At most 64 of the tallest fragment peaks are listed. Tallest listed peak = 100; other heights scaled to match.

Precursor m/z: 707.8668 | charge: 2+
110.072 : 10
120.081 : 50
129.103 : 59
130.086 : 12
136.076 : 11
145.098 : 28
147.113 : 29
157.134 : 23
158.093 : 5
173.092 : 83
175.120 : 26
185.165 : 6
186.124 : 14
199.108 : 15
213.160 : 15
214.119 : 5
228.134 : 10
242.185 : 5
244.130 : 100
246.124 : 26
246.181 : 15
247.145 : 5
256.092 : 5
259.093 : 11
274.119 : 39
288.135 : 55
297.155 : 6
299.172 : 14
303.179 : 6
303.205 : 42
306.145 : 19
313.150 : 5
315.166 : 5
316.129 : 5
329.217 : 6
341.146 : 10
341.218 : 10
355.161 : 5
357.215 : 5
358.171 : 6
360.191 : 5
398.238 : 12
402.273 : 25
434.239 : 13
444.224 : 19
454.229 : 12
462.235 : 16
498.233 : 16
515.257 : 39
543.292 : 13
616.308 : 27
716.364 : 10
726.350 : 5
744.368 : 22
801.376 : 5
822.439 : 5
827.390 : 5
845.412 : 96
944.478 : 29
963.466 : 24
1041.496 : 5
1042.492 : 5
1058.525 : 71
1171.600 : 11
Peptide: TAAINVTQTPNER
Confidence: high
Other candidates: none
Mods: none; Formula: C58H99N19O22; Explained intensity: 53%; Cleavages seen: 9 of 12; Source protein: Nucleoporin NUP188 (NCU00199, Q7RXM6); Protein positions: 81-93; Organism: Neurospora crassa; Observed mass: 1413.719 Da
Interpreted peaks:
110.072 : 10 unknown
120.081 : 50 unknown
129.103 : 59 unknown
130.086 : 12 unknown
136.076 : 11 unknown
145.098 : 28 a(2)
147.113 : 29 unknown
157.134 : 23 unknown
158.093 : 5 y(1)-17
173.092 : 83 b(2)
175.120 : 26 y(1)
185.165 : 6 unknown
186.124 : 14 int(NV-28)
199.108 : 15 int(TP)
213.160 : 15 unknown
214.119 : 5 int(NV)
228.134 : 10 int(IN)
242.185 : 5 unknown
244.130 : 100 b(3)
246.124 : 26 unknown
246.181 : 15 unknown
247.145 : 5 unknown
256.092 : 5 unknown
259.093 : 11 unknown
274.119 : 39 unknown
288.135 : 55 unknown
297.155 : 6 int(NVT-18)
299.172 : 14 int(AIN)
303.179 : 6 unknown
303.205 : 42 unknown
306.145 : 19 unknown
313.150 : 5 int(TPN)
315.166 : 5 int(NVT)
316.129 : 5 unknown
329.217 : 6 a(4)
341.146 : 10 int(PNE)
341.218 : 10 unknown
355.161 : 5 unknown
357.215 : 5 b(4)
358.171 : 6 unknown
360.191 : 5 unknown
398.238 : 12 int(AINV)
402.273 : 25 unknown
434.239 : 13 unknown
444.224 : 19 unknown
454.229 : 12 b(5)-17
462.235 : 16 unknown
498.233 : 16 y(4)-17
515.257 : 39 y(4)
543.292 : 13 unknown
616.308 : 27 y(5)
716.364 : 10 unknown
726.350 : 5 y(6)-18
744.368 : 22 y(6)
801.376 : 5 unknown
822.439 : 5 unknown
827.390 : 5 y(7)-18
845.412 : 96 y(7)
944.478 : 29 y(8)
963.466 : 24 unknown
1041.496 : 5 y(9)-17
1042.492 : 5 y(9)-17 isotope
1058.525 : 71 y(9)
1171.600 : 11 y(10)

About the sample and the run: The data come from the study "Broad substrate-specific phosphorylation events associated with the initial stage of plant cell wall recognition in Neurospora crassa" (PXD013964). The sample material stems from Neurospora crassa. Experimental condition: strain: FGSC 2489; genotype: wild type; medium: Vogel's salts, pre-grown on 2% sucrose; treatment: D-galacturonic acid + L-rhamnose; dose: 1 mM each; time: 2 minute. The digest was prepared with trypsin. Measurements were performed with Q Exactive as the instrument.